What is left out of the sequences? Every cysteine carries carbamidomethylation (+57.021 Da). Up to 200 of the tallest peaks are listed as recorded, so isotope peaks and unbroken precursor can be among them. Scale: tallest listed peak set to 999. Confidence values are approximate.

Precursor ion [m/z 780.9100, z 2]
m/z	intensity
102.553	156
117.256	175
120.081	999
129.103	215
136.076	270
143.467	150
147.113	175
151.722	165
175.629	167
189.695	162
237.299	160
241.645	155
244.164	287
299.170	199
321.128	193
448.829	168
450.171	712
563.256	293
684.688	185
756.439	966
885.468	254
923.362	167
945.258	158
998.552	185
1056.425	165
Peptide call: [+26.0157]-FM[+15.9949]ELLEPLNERK (0.90)
Theoretical neutral mass: 1559.8018 Da | Precursor mass error: +2.4 ppm | Explained intensity: 52% | Cleavages seen: 5 of 11 | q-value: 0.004 | Protein match: Spectrin beta chain, non-erythrocytic 1 (SPTBN1, Q01082) | Precursor neutral mass: 1559.805 Da | Residues whose order the peaks leave open: F1-M2, L5-E6, P7-R11
Interpreted peaks:
147.11	y1
756.44	y6
321.13	b2
450.17	b3
563.26	b4
129.10	y1-H2O
120.08	Imm-F

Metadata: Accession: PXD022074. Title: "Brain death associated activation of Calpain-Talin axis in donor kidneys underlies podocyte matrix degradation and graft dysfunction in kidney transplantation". The sample was taken from Homo sapiens. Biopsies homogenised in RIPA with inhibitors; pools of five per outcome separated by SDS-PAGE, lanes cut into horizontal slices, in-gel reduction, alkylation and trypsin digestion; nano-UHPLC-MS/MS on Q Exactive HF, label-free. The sample: run type: fraction series; material: kidney cortex biopsy, pooled; fraction: gel slice 04. Peptides were produced with trypsin as the protease. Which instrument? Q Exactive HF.